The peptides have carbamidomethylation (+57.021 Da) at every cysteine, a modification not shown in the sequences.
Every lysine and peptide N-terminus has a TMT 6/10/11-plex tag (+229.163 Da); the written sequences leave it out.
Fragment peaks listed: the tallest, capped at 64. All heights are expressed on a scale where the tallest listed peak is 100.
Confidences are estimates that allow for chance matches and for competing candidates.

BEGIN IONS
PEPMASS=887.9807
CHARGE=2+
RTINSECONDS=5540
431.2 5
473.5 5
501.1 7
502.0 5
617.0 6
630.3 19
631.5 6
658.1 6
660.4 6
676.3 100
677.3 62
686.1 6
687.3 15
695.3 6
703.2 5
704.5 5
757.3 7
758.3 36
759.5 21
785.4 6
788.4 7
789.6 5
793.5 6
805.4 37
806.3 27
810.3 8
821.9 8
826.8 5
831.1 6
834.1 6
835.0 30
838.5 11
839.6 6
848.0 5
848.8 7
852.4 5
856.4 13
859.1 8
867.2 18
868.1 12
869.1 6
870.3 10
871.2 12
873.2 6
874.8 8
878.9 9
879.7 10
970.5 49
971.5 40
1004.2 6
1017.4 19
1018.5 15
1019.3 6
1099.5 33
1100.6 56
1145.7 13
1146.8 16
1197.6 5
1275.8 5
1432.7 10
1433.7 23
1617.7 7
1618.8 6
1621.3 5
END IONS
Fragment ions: {"y6": 676.3, "y7": 805.4, "y9": 1017.4, "y11": 1145.7, "y14": 1432.7, "b4": 630.3, "b5": 687.3, "b6": 758.3, "b8": 970.5, "b9": 1099.5, "y7-NH3": 788.4, "prec-H2O++": 878.9, "b4 13C": 631.5, "b6 13C": 759.5}
Proposed sequence: LSAEGAPDEPPPLPR
Confidence in the match: confident, 99%
Alternatives: none close
Modified residues: only the fixed ones
Elemental formula: C76[13C]4H128N19[15N]O25
Calculated monoisotopic mass: 1773.9464 Da
Mass error: +0.2 ppm
Intensity explained: 40%
Bond coverage: 6 of 14
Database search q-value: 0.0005
Protein: Regulator of MON1-CCZ1 complex N-terminal domain-containing protein (PAPYR_3464, A0ABQ8UPP9)
Order not shown by the fragments: S2-E4, P7-D8, P10-R15

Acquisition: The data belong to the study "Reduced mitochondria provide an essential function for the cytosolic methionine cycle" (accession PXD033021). Organism: Paratrimastix pyriformis. Sample conditions: material: cells; tmt channels: differential centrifugation subcellular fractions (LOPIT). Protease used: trypsin. These are CID spectra acquired on Orbitrap Fusion. Expect fragment mass errors of up to 0.5 m/z.